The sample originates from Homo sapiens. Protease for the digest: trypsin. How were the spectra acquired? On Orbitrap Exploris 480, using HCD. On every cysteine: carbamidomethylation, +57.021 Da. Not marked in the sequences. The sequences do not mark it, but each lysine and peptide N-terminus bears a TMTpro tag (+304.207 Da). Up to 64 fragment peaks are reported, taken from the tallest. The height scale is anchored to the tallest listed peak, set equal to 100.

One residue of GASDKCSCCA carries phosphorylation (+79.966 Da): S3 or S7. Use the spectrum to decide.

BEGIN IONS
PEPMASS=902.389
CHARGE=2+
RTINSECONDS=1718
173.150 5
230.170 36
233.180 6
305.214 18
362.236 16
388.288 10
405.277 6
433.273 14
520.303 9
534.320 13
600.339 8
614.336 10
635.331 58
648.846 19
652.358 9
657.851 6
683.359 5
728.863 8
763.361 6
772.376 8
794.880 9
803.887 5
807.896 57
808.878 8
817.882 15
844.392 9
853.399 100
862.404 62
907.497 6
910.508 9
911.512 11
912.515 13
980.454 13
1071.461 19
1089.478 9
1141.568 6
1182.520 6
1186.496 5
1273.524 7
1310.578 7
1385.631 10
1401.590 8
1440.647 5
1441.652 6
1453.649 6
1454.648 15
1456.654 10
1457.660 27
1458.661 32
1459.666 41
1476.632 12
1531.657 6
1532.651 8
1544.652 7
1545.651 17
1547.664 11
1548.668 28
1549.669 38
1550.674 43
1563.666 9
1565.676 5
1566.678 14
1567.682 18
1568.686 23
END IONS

S7 accounts for b5^2+ at 534.320, b6^2+ at 614.336 and b4 at 635.331, which S3 cannot do. The modification lies on S7, hence GASDKCS[Phospho]CCA.

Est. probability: 0.99
Matched peaks:
whole tag	305.214
b1	362.236
a2	405.277
b2	433.273
b3	520.303
b5^2+	534.320
b6^2+	614.336
b4	635.331
b7-H3PO4^2+	648.846
b8-H3PO4^2+	728.863
b9-H3PO4^2+	808.878
parent-H3PO4^2+	853.399
y6-H3PO4	1071.461
y7-H3PO4	1186.496
y8-H3PO4	1273.524